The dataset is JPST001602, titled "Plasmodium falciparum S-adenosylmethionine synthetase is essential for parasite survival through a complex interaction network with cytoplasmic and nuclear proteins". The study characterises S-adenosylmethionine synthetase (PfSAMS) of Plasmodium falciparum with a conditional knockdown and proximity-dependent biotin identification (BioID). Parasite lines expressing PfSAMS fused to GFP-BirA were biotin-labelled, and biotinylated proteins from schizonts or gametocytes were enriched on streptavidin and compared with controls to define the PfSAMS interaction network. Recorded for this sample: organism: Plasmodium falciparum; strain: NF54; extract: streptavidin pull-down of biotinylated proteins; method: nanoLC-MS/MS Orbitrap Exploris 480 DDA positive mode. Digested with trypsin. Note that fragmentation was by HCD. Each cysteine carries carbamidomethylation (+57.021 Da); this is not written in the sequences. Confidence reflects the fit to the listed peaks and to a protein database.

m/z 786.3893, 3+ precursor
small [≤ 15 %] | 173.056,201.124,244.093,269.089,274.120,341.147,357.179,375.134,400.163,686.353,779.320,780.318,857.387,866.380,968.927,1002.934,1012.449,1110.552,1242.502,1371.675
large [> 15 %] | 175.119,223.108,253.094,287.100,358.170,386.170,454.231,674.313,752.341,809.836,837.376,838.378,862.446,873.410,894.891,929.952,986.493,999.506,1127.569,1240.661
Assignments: y_1 +R = 175.12, y_8 = 862.45, y_9 +H = 999.51, y_10 +Q = 1127.57, y_11 +I = 1240.66, y_12 +M = 1371.68, y_12²⁺ = 686.35, y_15²⁺ +NEM = 873.41, y_16²⁺ +L = 929.95, y_17²⁺ +L = 986.49, b_2 +DG = 173.06, b_3 +N = 287.10, b_4 +V = 386.17, y_10-NH3 = 1110.55, b_3-H2O = 269.09, a_4 = 358.17, int. LS = 201.12, int. NE = 244.09, int. LNE = 357.18, int. NEM = 375.13
Peptide candidates: {"DGNVLLNEMMIQHPTASMLSR": "confident, 99%"}
Mods: none; Chemical formula: C98H165N29O32S3; Share of listed intensity explained: 60%; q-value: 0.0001; Precursor neutral mass: 2356.146 Da; Order taken from the database: D1-G2, N7-M9, P14-S20